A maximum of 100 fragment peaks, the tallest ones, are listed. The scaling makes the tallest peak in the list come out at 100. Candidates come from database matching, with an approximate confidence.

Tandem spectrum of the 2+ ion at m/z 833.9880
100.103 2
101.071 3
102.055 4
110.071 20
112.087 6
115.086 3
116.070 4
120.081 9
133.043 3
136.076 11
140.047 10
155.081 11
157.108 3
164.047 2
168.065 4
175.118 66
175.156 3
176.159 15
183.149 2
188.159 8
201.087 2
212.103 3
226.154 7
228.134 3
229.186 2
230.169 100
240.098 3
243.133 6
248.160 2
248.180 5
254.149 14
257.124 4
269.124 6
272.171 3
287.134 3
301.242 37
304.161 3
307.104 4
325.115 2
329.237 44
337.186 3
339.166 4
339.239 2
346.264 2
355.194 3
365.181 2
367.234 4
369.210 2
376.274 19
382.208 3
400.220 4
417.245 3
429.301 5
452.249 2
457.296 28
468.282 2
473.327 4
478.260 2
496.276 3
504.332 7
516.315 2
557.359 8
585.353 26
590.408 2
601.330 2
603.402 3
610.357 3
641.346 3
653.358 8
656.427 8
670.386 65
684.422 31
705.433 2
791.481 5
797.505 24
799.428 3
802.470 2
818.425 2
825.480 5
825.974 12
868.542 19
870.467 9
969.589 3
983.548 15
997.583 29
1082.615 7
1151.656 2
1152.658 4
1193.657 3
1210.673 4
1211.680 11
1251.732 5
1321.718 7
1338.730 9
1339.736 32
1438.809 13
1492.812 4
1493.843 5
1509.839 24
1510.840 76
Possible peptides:
- [+229.1629]-VQQVLAEPGVLER, confident, 99%
Modified residues: a TMT 6/10/11-plex tag on the N-terminus
Chemical formula: C71[13C]4H128N19[15N]O22
Theoretical neutral mass: 1665.9617 Da
Explained intensity: 60%
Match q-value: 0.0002
Source protein: Glutathione synthetase (NEMVEDRAFT_v1g130991, A7STC4)
Protein's organism: Nematostella vectensis
Order taken from the database: P8-G9
Annotation:
- 101.07: immonium Q
- 102.06: immonium E
- 112.09: immonium R-NH3
- 155.08: int PG
- 157.11: y1-H2O
- 175.12: y1
- 201.09: int AE
- 228.13: int QV
- 230.17: intact tag
- 243.13: int LE
- 254.15: int PGV
- 257.12: int QQ
- 287.13: y2-NH3
- 301.24: a1
- 304.16: y2
- 329.24: b1
- 367.23: int PGVL
- 400.22: y7++
- 417.25: y3
- 429.30: a2
- 457.30: b2
- 496.28: int PGVLE
- 516.32: y4
- 557.36: a3
- 585.35: b3
- 653.36: y6-NH3
- 656.43: a4
- 670.39: y6
- 684.42: b4
- 797.51: b5
- 799.43: y7
- 868.54: b6
- 870.47: y8
- 969.59: a7
- 983.55: y9
- 997.58: b7
- 1082.62: y10
- 1151.66: b9
- 1193.66: y11-NH3
- 1210.67: y11
- 1338.73: y12

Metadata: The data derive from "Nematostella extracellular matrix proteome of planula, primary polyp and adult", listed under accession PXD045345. The biological material was derived from Nematostella vectensis. Experimental condition: material: decellularized mesoglea (extracellular matrix). Proteolysis was carried out with trypsin. What were the spectra measured on? Q Exactive.